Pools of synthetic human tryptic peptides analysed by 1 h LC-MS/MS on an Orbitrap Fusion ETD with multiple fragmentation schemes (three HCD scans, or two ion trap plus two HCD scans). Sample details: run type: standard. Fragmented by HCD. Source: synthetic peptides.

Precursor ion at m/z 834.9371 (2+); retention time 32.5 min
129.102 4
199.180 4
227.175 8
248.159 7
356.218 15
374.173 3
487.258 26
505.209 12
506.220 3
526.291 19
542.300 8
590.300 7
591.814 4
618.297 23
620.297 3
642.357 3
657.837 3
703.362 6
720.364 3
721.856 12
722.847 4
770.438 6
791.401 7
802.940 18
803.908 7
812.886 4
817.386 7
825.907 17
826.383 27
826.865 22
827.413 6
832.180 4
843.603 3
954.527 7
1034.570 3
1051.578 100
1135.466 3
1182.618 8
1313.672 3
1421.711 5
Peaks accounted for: y1-H2O at 129.102; a2 at 199.180; b2 at 227.175; y2 at 248.159; b3 at 356.218; int. IEM at 374.173; b4 at 487.258; y10^2+ at 526.291; a5 at 590.300; y11^2+ at 591.814; b5 at 618.297; y13^2+ at 721.856; y7 at 770.438; y9 at 954.527; y10 at 1051.578; y11 at 1182.618; y12 at 1313.672; b13 at 1421.711
Top candidate: IIEMMPPSPPKAETK
Certainty: very strong
Modifications: none
Elemental formula: C74H125N17O22S2
Calculated monoisotopic mass: 1667.8627 Da
Error: -1.8 ppm
Share of listed intensity explained: 60%
Bonds covered: 7 of 14
Measured neutral mass: 1667.860 Da
Residues whose order the peaks leave open: P7-S8, P9-E13, T14-K15